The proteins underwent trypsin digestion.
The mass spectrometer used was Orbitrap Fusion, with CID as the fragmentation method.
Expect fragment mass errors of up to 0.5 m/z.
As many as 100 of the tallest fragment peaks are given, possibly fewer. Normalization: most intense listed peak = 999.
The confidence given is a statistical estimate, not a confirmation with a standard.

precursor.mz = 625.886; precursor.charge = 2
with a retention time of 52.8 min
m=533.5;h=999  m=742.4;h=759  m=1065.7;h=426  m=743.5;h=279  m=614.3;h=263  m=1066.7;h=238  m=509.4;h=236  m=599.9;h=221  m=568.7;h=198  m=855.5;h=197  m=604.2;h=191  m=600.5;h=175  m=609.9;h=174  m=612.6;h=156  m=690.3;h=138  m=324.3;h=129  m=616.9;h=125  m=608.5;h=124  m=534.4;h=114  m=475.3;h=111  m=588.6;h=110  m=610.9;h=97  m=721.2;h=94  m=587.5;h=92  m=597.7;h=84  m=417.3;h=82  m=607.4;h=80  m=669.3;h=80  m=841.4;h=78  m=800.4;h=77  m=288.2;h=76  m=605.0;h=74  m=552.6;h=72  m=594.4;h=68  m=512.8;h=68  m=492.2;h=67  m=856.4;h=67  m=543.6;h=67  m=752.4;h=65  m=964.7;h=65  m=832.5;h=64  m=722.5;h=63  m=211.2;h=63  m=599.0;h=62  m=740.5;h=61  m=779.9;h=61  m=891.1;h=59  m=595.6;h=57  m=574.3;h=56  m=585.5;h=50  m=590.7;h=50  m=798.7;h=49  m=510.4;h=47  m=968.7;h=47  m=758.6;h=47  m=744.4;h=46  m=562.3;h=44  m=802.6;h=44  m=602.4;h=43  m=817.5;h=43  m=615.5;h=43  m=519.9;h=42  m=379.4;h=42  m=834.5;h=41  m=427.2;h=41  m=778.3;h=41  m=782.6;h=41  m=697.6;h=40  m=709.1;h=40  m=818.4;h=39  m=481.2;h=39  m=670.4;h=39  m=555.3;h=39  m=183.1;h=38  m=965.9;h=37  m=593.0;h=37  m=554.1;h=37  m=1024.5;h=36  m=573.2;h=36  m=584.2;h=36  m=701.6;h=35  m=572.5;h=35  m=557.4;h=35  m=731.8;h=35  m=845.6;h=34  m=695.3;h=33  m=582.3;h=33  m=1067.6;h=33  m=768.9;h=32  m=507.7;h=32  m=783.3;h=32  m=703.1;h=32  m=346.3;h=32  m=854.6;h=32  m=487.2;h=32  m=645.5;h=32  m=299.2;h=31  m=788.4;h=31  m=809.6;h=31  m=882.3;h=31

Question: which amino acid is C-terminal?
Arginine (R).

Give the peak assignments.
288.2  y2
417.3  y3
645.5  y5
742.4  y6
855.5  y7
968.7  y8
1065.7  y9
533.5  y9++
597.7  y10++
509.4  b5
834.5  b8
379.4  b4-NH3
492.2  b5-NH3
817.5  b8-NH3
588.6  y10-H2O++ or b6-H2O
616.9  prec-H2O++
510.4  b5 isotope
743.5  y6 isotope
856.4  y7 isotope
1066.7  y9 isotope

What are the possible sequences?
{"GKPLLPLDELR": "99%"}

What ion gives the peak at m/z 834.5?
For m/z 834.5, the assignment is b8: the first 8 residues (GKPLLPLD), charge 1+.

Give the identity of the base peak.
What appears at m/z 533.5 is y9++, namely the last 9 residues (PLLPLDELR), charge 2+.